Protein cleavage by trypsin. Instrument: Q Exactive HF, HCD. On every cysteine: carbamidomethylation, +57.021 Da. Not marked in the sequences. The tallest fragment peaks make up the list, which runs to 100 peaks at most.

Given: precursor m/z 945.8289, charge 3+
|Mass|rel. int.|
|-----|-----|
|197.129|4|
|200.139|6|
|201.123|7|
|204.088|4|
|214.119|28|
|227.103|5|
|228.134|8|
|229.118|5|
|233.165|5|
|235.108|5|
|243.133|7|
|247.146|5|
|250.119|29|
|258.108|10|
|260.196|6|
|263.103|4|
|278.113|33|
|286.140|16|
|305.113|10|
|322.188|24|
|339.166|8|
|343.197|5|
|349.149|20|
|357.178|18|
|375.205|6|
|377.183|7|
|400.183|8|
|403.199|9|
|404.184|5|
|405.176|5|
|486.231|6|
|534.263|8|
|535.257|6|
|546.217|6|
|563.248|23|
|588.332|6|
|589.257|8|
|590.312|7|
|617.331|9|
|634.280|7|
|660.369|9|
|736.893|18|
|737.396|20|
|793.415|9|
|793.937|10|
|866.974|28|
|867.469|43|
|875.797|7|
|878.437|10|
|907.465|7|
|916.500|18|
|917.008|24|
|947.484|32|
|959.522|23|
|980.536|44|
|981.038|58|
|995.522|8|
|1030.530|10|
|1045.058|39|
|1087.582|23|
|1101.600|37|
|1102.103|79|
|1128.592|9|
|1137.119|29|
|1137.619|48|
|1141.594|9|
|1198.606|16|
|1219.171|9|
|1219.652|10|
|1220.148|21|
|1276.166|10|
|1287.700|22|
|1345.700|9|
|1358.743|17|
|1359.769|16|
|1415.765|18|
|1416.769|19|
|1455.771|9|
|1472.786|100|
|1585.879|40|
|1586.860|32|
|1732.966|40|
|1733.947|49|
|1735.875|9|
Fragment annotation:
| m/z | ion |
|---|---|
| 260.196 | y2 |
| 660.369 | y5 |
| 959.522 | y7 |
| 1087.582 | y8 |
| 1287.700 | y10 |
| 1358.743 | y11 |
| 1415.765 | y12 |
| 1472.786 | y13 |
| 736.893 | y13^2 |
| 1585.879 | y14 |
| 866.974 | y15^2 |
| 916.500 | y16^2 |
| 980.536 | y18^2 |
| 1045.058 | y19^2 |
| 1101.600 | y20^2 |
| 1137.119 | y21^2 |
| 286.140 | b3 |
| 400.183 | b4 |
| 563.248 | b5 |
| 634.280 | b6 |
| 1455.771 | y13-NH3 |
| 1128.592 | y21-NH3^2 |
| 546.217 | b5-NH3 |
| 228.134 | internal GAV |
| 258.108 | internal EGA |
| 349.149 | internal NYA |
| 357.178 | internal EGAV |
| 375.205 | internal GAVF |
| 377.183 | internal VNY |
| 737.396 | y13^2 iso1 |
| 867.469 | y15^2 iso1 |
| 917.008 | y16^2 iso1 |
| 981.038 | y18^2 iso1 |
| 1102.103 | y20^2 iso1 |
| 1137.619 | y21^2 iso1 |
| 1416.769 | y12 iso1 |
Call: GEVNYALEGAVFIGGASIQWLRDELK, 99%
Mods: none
Monoisotopic mass: 2834.4603 Da
Precursor mass error: +1.6 ppm
Explained intensity: 61%
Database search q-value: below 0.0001
Neutral mass: 2834.465 Da
Residues whose order the peaks leave open: G1-V3, G9-A10, S17-I18, W20-L21, R22-E24, L25-K26